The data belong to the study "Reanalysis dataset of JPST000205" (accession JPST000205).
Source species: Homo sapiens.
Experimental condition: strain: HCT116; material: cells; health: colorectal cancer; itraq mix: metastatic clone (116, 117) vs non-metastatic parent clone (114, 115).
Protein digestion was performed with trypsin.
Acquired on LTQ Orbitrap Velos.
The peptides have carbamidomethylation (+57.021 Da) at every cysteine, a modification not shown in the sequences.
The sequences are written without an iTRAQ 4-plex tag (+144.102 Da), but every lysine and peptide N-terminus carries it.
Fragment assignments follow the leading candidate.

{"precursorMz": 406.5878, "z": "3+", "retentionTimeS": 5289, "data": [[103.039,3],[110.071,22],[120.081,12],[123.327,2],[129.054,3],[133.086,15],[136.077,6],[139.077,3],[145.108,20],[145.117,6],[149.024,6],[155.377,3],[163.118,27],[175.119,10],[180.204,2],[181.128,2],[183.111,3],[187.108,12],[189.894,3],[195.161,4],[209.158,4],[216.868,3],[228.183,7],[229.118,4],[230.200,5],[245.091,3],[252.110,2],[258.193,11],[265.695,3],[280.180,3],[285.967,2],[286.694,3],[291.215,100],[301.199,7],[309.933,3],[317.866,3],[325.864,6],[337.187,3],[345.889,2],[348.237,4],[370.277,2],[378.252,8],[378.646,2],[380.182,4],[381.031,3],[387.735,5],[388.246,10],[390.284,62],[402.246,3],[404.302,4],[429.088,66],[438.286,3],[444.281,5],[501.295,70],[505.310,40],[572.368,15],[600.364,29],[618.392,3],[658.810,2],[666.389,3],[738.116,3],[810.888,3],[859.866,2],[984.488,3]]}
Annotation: [(145.108, "intact tag"), (229.118, "int(ID)"), (230.200, "a1"), (258.193, "b1"), (291.215, "y1"), (390.284, "y2"), (501.295, "b3"), (505.310, "y3"), (572.368, "a4"), (600.364, "b4"), (618.392, "y4")]
Best candidate: LWGVIDVK - firm
Theoretical neutral mass: 1216.7423 Da | Precursor mass error: -0.6 ppm | Share of listed intensity explained: 52% | Cleavages seen: 6 of 7 | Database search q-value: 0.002 | From protein: Cysteine and histidine-rich domain-containing protein 1 (CHORDC1, Q9UHD1) | Location: 282-289 | Neutral mass: 1216.742 Da | Order taken from the database: W2-G3